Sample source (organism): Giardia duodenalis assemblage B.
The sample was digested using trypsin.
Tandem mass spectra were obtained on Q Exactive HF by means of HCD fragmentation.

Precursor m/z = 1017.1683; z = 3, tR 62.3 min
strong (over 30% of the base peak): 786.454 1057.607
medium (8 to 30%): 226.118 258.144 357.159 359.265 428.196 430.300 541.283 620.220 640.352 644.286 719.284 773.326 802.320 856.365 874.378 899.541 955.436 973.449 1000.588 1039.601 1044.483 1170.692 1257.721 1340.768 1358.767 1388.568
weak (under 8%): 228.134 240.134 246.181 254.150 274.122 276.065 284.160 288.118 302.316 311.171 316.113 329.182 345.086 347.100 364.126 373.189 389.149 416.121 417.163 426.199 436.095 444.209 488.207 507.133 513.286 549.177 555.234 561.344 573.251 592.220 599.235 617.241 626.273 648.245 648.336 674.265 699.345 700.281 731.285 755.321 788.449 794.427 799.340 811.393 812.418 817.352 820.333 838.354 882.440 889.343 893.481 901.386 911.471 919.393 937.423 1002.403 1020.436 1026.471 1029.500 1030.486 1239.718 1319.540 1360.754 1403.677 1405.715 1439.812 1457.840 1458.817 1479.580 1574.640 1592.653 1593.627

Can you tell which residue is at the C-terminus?
Lysine, K.

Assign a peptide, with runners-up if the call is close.
GVTADEAETVAC(cam)DC(cam)LVTSLGTLPQMALVK
Certainty: 99%

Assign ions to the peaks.
y(2) (246.181); y(3) (359.265); y(4) (430.300); y(5) (561.344); y(7) (786.454); y(8) (899.541); y(9) (1000.588); y(10) (1057.607); y(11) (1170.692); y(12) (1257.721); y(13) (1358.767); y(14) (1457.840); b(3) (258.144); b(4) (329.182); b(5) (444.209); b(6) (573.251); b(7) (644.286); b(8) (773.326); b(9) (874.378); b(10) (973.449); b(11) (1044.483); b(13) (1319.540); b(14) (1479.580); b(15) (1592.653); y(10)-H2O (1039.601); y(12)-H2O (1239.718); y(13)-H2O (1340.768); b(3)-H2O (240.134); b(4)-H2O (311.171); b(5)-H2O (426.199); b(7)-H2O (626.273); b(8)-H2O (755.321); b(9)-H2O (856.365); b(10)-H2O (955.436); b(11)-H2O (1026.471); b(15)-H2O (1574.640); PQ internal (226.118); C(cam)L internal (274.122); C(cam)D internal (276.065); TAD internal (288.118); ADE internal (316.113); AC(cam)D internal (347.100); PQM internal (357.159); C(cam)LV internal (373.189); DC(cam)L internal (389.149); TADE internal (417.163); PQMA internal (428.196); C(cam)DC(cam) internal (436.095); AC(cam)DC(cam) internal (507.133); PQMAL internal (541.283); C(cam)DC(cam)L internal (549.177); PQMALV internal (640.352)

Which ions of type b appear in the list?
b3, b4, b5, b6, b7, b8, b9, b10, b11, b13, b14 and b15.

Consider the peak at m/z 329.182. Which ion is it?
m/z 329.182 is assigned as b(4), that is, the first 4 residues (GVTA), charge 1+.

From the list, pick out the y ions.
y2, y3, y4, y5, y7, y8, y9, y10, y11, y12, y13 and y14.